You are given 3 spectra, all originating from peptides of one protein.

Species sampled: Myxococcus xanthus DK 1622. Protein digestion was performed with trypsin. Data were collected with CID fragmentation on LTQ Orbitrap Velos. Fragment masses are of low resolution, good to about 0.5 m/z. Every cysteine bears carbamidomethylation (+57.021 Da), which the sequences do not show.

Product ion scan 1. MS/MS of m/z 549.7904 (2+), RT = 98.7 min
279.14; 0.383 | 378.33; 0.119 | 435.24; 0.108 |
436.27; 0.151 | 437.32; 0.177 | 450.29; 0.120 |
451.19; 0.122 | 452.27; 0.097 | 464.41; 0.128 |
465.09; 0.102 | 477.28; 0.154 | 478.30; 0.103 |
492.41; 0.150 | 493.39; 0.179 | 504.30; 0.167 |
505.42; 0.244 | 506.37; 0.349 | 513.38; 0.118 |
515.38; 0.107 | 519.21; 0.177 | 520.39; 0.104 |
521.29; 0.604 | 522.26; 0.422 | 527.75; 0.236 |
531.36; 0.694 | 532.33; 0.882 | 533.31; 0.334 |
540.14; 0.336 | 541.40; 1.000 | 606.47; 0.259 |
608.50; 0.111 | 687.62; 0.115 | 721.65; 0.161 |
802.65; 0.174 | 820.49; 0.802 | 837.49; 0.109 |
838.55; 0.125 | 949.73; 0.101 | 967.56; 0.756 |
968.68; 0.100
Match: LTYLDDVFL, probability 0.99
Fragment annotation: [(279.14, "y2"), (493.39, "y4"), (608.50, "y5"), (606.47, "b5"), (820.49, "b7"), (967.56, "b8"), (378.33, "b3 or y3"), (968.68, "b8 13C")]

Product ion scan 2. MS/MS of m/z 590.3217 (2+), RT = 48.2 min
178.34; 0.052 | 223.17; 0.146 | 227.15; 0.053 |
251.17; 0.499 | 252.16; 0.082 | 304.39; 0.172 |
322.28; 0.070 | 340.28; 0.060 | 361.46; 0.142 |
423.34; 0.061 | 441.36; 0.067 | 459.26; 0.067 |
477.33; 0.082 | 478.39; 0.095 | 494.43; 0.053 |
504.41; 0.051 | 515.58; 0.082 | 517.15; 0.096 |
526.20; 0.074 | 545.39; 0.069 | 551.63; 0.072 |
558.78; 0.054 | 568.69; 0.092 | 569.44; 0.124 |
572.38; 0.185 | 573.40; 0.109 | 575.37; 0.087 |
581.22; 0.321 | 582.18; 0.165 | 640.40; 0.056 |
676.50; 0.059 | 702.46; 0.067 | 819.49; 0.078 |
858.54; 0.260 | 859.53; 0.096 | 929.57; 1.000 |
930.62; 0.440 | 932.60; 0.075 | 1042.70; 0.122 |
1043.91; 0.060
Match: HLAGVDPELTK, probability 0.99
Fragment annotation: [(361.46, "y3"), (702.46, "y6"), (858.54, "y8"), (929.57, "y9"), (1042.70, "y10"), (251.17, "b2"), (322.28, "b3"), (478.39, "b5"), (819.49, "b8"), (932.60, "b9"), (569.44, "y5-H2O"), (304.39, "b3-H2O"), (575.37, "b6-H2O"), (223.17, "a2"), (581.22, "p-H2O(2+)"), (859.53, "y8 13C"), (930.62, "y9 13C")]

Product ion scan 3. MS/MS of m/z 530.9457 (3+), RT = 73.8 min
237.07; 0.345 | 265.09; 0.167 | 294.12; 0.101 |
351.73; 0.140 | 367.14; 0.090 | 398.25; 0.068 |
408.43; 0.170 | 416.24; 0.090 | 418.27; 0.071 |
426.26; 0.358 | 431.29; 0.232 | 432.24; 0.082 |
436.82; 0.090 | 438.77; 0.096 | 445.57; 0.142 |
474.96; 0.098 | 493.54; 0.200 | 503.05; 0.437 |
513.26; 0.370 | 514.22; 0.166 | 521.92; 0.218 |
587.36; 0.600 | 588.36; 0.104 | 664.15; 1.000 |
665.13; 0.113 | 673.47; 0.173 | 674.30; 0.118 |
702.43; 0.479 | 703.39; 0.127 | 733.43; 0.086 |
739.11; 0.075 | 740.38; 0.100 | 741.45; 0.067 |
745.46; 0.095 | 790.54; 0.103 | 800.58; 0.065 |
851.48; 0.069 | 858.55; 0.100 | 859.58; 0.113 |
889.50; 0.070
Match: TYFHLAGVDPELTK, probability 0.99
Fragment annotation: [(587.36, "y5"), (702.43, "y6"), (351.73, "y6(2+)"), (858.55, "y8"), (521.92, "y10(2+)"), (664.15, "y12(2+)"), (745.46, "y13(2+)"), (265.09, "b2"), (733.43, "b6"), (790.54, "b7"), (889.50, "b8"), (445.57, "b8(2+)"), (503.05, "b9(2+)"), (237.07, "a2"), (588.36, "y5 13C"), (703.39, "y6 13C")]

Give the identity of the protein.
Alanine dehydrogenase (ald, Q1D4V2).

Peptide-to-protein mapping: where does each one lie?
TYFHLAGVDPELTK (93-106), HLAGVDPELTK (96-106), LTYLDDVFL (205-213).

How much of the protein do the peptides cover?
23 of 374 residues; coverage 6%.